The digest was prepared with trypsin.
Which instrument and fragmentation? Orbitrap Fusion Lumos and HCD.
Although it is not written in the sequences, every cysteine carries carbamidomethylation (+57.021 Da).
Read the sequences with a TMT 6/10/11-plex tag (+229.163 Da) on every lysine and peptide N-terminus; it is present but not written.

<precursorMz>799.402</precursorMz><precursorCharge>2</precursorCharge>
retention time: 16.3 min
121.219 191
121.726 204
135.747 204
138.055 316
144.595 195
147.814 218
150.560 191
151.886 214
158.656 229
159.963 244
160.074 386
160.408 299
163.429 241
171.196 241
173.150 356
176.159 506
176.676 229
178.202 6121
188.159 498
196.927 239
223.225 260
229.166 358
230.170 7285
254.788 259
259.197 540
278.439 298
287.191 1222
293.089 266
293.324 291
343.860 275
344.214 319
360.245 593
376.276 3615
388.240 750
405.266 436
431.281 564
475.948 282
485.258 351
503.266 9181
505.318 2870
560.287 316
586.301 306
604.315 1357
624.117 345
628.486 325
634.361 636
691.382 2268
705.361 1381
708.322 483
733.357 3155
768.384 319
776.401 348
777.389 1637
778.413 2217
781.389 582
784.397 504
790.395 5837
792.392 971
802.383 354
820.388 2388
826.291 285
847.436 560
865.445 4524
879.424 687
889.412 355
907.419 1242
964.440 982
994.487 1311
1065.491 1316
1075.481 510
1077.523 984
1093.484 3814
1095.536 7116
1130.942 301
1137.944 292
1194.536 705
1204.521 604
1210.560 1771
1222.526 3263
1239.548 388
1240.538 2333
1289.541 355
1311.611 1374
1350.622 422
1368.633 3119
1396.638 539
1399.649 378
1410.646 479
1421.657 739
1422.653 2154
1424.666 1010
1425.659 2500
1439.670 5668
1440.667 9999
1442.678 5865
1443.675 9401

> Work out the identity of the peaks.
[(376.276, "y1+"), (505.318, "y2+"), (634.361, "y3+"), (691.382, "y4+"), (778.413, "y5+"), (865.445, "y6+"), (994.487, "y7+"), (1095.536, "y8+"), (1210.560, "y9+"), (1311.611, "y10+"), (287.191, "b1+"), (388.240, "b2+"), (503.266, "b3+"), (604.315, "b4+"), (733.357, "b5+"), (820.388, "b6+"), (907.419, "b7+"), (964.440, "b8+"), (1093.484, "b9+"), (1222.526, "b10+"), (847.436, "y6-H2O+"), (1077.523, "y8-H2O+"), (485.258, "b3-H2O+"), (586.301, "b4-H2O+"), (802.383, "b6-H2O+"), (889.412, "b7-H2O+"), (1075.481, "b9-H2O+"), (1204.521, "b10-H2O+"), (259.197, "a1+"), (360.245, "a2+"), (705.361, "a5+"), (792.392, "a6+"), (879.424, "a7+"), (1065.491, "a9+"), (1194.536, "a10+"), (790.395, "parent-H2O++"), (230.170, "intact tag")]

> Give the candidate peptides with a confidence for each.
{"GTDTESSGEEK": "99%"}

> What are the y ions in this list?
y1, y2, y3, y4, y5, y6, y7, y8, y9 and y10.

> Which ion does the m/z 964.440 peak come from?
m/z 964.440 is labelled b8+, which refers to the first 8 residues (GTDTESSG), charge 1+.